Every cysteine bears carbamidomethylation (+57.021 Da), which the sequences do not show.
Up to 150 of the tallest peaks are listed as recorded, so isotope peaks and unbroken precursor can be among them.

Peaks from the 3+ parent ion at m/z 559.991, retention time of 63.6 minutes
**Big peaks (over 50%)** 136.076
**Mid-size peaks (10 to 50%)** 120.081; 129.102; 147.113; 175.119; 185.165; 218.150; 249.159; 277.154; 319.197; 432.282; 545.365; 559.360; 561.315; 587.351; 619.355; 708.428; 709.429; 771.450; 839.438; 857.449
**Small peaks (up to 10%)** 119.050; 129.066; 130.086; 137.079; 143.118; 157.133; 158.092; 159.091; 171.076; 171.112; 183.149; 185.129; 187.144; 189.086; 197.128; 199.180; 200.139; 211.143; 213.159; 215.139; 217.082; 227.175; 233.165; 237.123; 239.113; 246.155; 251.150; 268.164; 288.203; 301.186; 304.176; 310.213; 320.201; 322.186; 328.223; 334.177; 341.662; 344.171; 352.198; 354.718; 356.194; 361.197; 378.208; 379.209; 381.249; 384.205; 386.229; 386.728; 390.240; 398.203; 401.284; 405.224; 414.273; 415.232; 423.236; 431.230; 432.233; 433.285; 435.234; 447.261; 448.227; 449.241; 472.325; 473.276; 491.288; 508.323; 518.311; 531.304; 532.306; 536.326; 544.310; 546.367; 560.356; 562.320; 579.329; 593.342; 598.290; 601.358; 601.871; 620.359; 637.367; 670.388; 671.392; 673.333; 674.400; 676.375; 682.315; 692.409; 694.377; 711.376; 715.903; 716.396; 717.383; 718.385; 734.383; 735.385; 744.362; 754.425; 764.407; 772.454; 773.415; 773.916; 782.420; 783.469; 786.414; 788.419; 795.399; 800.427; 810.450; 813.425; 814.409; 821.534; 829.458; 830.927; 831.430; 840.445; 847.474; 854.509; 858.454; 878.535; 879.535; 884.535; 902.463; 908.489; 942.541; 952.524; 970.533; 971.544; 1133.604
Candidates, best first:
1. ALHTLTYGLYIITAK	very strong
Mods: none; Molecular formula: C80H128N18O21; Explained intensity: 57%; Bond coverage: 12 of 14; Species: Moorella thermoacetica; Neutral mass: 1676.951 Da; Order not fixed by the main ion series: A1-L2, L5-T6
Annotation:
| m/z | ion |
|---|---|
| 136.076 | Y immonium |
| 708.428 | y6 |
| 319.197 | y3 |
| 432.282 | y4 |
| 545.365 | y5 |
| 857.449 | b8 |
| 129.102 | y1-H2O |
| 249.159 | internal-LY-CO |
| 218.150 | y2 |
| 277.154 | internal-LY |
| 619.355 | b6-H2O |
| 147.113 | y1 |
| 839.438 | b8-H2O |
| 709.429 | y6 13C |
| 878.535 | y8 |
| 423.236 | b4 |
| 322.186 | b3 |
| 143.118 | internal-GL-CO |
| 637.367 | b6 |
| 970.533 | b9 |
| 858.454 | b8 13C |
| 518.311 | b5-H2O |
| 199.180 | internal-II-CO |
| 782.420 | b7-H2O |
| 130.086 | y1-NH3 |
| 405.224 | b4-H2O |
| 546.367 | y5 13C |
| 334.177 | internal-YGL |
| 433.285 | y4 13C |
| 137.079 | Y immonium 13C |
| 215.139 | internal-TL |
| 239.113 | internal-HT |
| 200.139 | y2-H2O |
| 157.133 | a2 |
| 227.175 | internal-II |
| 879.535 | y8 13C |
| 390.240 | internal-LYI |
| 187.144 | internal-TL-CO |
| 952.524 | b9-H2O |
| 197.128 | internal-TL-H2O |
| 414.273 | y4-H2O |
| 320.201 | y3 13C |
| 171.112 | internal-GL |
| 620.359 | b6-H2O 13C |
| 251.150 | internal-LH |
| 447.261 | internal-GLYI |
| 840.445 | b8-H2O 13C |
| 829.458 | a8 |
| 800.427 | b7 |
| 1133.604 | b10 |
| 310.213 | internal-IIT-H2O |
| 971.544 | b9 13C |
| 491.288 | internal-YIIT |
| 352.198 | internal-LHT |
| 304.176 | b3-H2O |
| 354.718 | y6++ |
| 942.541 | a9 |
| 185.129 | b2 |
| 328.223 | internal-IIT |
| 301.186 | y3-H2O |

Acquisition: The sample derives from Moorella thermoacetica ATCC 39073. Recorded for this sample: strain: ATCC 39073; material: spores; treatment: sporulation at 55 °C; medium: meat liver agar; extract: total spore protein extract. The protease used was trypsin. Mass spectrometer: Exactive Plus. Fragmentation method: HCD.